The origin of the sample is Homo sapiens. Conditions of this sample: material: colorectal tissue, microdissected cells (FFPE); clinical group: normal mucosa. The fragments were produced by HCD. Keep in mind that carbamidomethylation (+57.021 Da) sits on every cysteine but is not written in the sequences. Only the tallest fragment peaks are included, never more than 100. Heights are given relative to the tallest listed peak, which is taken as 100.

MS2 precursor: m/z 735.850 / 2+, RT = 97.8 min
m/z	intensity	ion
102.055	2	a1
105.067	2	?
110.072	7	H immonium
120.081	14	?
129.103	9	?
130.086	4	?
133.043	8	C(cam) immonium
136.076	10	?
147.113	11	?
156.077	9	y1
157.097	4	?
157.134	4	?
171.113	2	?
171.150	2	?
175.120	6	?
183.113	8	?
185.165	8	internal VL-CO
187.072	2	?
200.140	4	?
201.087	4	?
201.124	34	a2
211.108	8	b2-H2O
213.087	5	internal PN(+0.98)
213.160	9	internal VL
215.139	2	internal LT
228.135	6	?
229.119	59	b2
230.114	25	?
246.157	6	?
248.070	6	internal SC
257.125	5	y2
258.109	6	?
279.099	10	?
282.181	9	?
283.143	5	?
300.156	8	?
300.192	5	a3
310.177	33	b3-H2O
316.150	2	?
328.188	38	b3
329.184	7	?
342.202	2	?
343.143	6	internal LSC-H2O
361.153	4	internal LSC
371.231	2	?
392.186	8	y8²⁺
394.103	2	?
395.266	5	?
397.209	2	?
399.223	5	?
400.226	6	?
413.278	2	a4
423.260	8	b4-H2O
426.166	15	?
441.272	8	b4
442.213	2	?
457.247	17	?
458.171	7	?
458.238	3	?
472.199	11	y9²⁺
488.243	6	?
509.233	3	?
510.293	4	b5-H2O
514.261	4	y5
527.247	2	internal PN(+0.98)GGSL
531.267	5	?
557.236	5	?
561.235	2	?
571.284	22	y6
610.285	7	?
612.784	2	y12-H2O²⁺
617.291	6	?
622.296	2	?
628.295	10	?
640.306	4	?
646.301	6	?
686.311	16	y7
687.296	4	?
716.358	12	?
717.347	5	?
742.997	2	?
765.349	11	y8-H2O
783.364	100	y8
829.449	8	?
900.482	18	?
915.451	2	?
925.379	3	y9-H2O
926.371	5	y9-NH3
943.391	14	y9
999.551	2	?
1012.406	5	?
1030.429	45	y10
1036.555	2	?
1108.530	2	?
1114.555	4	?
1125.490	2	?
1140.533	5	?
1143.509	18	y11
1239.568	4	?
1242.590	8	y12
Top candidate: EVVLSCPN(+0.98)GGSLTH
Certainty: 99%
Mods: deamidation on N8; Chemical formula: C61H99N17O23S; Theoretical neutral mass: 1469.6820 Da; Bonds covered: 10 of 13; Protein: Mucin-2 (MUC2, Q02817); Position in protein: 5241-5254; Species: Homo sapiens; Order not shown by the fragments: E1-V2, G10-L12